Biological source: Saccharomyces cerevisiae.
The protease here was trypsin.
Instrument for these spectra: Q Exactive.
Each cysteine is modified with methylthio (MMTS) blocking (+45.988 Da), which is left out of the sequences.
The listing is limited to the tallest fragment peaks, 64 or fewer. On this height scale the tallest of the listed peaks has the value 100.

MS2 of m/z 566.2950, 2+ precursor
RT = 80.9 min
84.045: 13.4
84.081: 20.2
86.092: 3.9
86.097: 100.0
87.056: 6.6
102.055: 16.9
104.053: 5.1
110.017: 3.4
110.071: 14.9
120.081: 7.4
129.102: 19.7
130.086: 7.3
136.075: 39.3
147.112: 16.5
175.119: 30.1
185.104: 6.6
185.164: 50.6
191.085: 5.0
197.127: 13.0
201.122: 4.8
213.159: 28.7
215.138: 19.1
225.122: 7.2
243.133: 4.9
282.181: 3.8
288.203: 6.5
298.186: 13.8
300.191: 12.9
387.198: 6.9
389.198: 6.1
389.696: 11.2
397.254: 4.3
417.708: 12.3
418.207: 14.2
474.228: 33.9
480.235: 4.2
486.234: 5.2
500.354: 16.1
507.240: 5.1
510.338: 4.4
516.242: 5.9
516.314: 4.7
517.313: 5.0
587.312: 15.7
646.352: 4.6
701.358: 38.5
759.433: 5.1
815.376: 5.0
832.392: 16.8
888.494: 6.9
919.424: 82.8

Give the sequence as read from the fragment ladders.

The precursor ion at m/z 566.2950 carries charge 2+, so its neutral mass is 1130.575 Da.

Starting from water plus a proton (19.018), the y series reads from the C-terminus:
y1 175.119: +156.101 = R
y3 387.198: +212.079 = a gap that fits D + P (order open)
y4 474.228: +87.030 = S
y5 587.312: +113.084 = L/I
y6 701.358: +114.046 = N
y7 832.392: +131.034 = M
y8 919.424: +87.032 = S
Remaining mass between the last y ion and MH+: 212.16 = a gap that fits L/I + V (order open)

Reading the b ions from the N-terminus, with a proton (1.007) as the start:
b2 213.159: +212.152 = a gap that fits L/I + V (order open)
b3 300.191: +87.032 = S

Together the steps give [212.152]SMNLS[212.079]R, with each open stretch written as its mass. L stands for leucine or isoleucine, which have the same mass.

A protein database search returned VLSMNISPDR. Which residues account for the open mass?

VL weighs 212.152, for the gap of 212.152.
PD weighs 212.080, for the gap of 212.079.
Calculated mass 1130.575 Da; observed 1130.575 Da.

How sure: 99%
Labelled peaks: 175.119 y1; 387.198 y3; 474.228 y4; 587.312 y5; 701.358 y6; 832.392 y7; 919.424 y8; 213.159 b2; 300.191 b3; 815.376 y7-NH3; 282.181 b3-H2O; 185.164 a2; 201.122 internal LS; 86.097 imm(L/I); 87.056 imm(N); 104.053 imm(M)